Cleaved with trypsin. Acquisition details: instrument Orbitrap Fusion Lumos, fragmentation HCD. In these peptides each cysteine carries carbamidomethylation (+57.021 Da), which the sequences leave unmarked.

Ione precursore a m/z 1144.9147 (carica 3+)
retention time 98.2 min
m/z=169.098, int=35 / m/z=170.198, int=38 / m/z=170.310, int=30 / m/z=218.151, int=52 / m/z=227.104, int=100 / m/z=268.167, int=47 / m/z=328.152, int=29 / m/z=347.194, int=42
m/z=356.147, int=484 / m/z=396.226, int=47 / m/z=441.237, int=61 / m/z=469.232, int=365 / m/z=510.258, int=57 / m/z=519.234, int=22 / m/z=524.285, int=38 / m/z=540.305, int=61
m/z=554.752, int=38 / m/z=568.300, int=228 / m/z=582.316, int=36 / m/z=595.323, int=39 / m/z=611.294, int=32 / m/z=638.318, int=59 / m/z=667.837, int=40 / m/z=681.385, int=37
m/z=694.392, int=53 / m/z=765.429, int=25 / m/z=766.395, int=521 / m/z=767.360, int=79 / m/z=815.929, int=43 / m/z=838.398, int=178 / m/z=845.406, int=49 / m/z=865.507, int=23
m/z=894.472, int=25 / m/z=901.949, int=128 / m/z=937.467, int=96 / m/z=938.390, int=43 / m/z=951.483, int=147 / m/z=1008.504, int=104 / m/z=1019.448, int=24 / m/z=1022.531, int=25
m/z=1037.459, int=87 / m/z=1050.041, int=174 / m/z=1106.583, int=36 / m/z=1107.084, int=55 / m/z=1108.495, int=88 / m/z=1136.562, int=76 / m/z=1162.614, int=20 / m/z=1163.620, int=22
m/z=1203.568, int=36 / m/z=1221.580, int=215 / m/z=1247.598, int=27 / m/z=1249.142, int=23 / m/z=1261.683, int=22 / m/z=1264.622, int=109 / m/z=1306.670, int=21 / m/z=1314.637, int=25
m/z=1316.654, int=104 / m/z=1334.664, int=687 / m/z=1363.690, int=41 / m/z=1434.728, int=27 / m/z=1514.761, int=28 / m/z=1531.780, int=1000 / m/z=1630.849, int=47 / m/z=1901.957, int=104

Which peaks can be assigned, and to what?
internal-PA	169.098
y2	218.151
internal-PE	227.104
internal-VPA	268.167
y3	347.194
internal-PEE	356.147
internal-PAVQ	396.226
y8^2	469.232
y4	510.258
internal-PAVQQ	524.285
internal-PEELV	568.300
internal-PAVQQA	595.323
y5	638.318
y14^2	766.395
y6	767.360
y15^2	815.929
y7	838.398
y8	937.467
b10	938.390
y9	1008.504
b11-H2O	1019.448
b11	1037.459
y19^2	1050.041
y20^2	1106.583
y20^2 13C	1107.084
b12	1108.495
y10	1136.562
b13-H2O	1203.568
b13	1221.580
y11-NH3	1247.598
y11	1264.622
a14	1306.670
b14-H2O	1316.654
b14	1334.664
y12	1363.690
y13	1434.728
y14-NH3	1514.761
y14	1531.780
y15	1630.849
b19	1901.957

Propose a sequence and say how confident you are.
MTGGGFGGCIVALIPEELVPAVQQAVAEQYEAK
Probability: 99%

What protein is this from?
Galactokinase (galK, P0A6T4), residues 331 to 363.

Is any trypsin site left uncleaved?
Zero missed sites.

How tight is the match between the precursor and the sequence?
A theoretical m/z of 1144.9108 puts the error at +3.4 ppm.

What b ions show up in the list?
b10, b11, b12, b13, b14 and b19.